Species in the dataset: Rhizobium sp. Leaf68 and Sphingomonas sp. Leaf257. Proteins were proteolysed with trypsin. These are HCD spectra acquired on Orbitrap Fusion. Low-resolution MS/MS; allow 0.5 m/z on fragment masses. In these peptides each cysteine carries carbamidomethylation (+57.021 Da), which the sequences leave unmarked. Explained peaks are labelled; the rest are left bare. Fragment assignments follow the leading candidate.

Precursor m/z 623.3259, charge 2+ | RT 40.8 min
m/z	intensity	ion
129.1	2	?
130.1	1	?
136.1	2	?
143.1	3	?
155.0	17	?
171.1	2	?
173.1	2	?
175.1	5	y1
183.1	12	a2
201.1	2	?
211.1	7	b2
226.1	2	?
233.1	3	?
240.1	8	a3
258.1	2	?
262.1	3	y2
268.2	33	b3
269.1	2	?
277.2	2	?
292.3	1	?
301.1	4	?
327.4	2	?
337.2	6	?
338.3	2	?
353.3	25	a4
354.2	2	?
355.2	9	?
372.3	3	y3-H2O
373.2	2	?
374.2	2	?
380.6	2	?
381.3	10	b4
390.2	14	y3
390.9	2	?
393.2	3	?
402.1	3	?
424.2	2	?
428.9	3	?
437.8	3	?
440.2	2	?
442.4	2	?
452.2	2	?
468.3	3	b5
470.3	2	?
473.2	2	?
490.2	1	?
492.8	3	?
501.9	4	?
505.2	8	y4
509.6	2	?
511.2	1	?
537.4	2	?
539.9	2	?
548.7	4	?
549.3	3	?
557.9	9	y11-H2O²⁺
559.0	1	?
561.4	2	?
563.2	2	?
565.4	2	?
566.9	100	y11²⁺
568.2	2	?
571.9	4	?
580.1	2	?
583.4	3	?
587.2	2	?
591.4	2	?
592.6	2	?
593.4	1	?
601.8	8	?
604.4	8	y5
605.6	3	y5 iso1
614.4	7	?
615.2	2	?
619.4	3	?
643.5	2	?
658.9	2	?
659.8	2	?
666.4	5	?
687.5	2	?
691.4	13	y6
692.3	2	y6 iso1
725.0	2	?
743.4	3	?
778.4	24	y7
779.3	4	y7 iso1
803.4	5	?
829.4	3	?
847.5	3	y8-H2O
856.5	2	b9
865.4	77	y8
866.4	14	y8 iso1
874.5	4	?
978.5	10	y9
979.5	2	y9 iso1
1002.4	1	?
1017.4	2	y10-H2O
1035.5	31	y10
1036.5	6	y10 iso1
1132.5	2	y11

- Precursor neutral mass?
  1244.637 Da, i.e. (m/z − 1.00728) × 2.

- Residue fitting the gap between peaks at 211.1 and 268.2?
  gap=57.1; residue=glycine (G); residue mass=57.0

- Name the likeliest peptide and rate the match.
  LPGISSSVDQSR, 0.99

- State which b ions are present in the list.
  b2, b3, b4, b5 and b9.

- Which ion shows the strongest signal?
  The peak at m/z 566.9 is the ion y11²⁺, which here means the last 11 residues (PGISSSVDQSR), charge 2+.

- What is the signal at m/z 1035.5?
  Ion y10 is the peak at m/z 1035.5: the last 10 residues (GISSSVDQSR), charge 1+.

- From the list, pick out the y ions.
  y1, y2, y3, y4, y5, y6, y7, y8, y9, y10 and y11.